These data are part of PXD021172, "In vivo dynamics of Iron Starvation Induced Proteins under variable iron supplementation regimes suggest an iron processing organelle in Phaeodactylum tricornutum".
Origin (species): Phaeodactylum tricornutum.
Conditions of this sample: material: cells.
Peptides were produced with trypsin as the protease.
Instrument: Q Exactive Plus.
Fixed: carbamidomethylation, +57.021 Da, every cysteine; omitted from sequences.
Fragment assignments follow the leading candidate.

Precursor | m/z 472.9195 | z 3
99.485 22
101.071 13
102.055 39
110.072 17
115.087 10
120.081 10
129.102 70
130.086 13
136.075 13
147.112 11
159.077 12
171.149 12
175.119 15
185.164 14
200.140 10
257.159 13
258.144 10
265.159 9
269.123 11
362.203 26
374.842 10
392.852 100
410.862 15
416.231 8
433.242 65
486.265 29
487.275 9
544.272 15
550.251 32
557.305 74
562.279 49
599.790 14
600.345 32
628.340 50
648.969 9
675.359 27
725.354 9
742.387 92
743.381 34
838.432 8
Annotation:
101.07 → imm(Q)
102.06 → imm(E)
129.10 → y1-18
130.09 → y1-17
147.11 → y1
159.08 → int(AS)
257.16 → y2-18
258.14 → y2-17
362.20 → y3
433.24 → y4
486.27 → b4
544.27 → y5-18
557.31 → b5
562.28 → y5
600.35 → a6
628.34 → b6
675.36 → y6
725.35 → b7-17
742.39 → b7
838.43 → b8-17
Putative peptide: LRSEAANLEASQK
Confidence in the match: confident
Mods: none
Monoisotopic mass: 1415.7369 Da
Explained intensity: 64%
Cleavages seen: 8 of 12
From protein: EF-hand domain-containing protein (PTTT1_LOCUS53768, A0A8J9X9B1)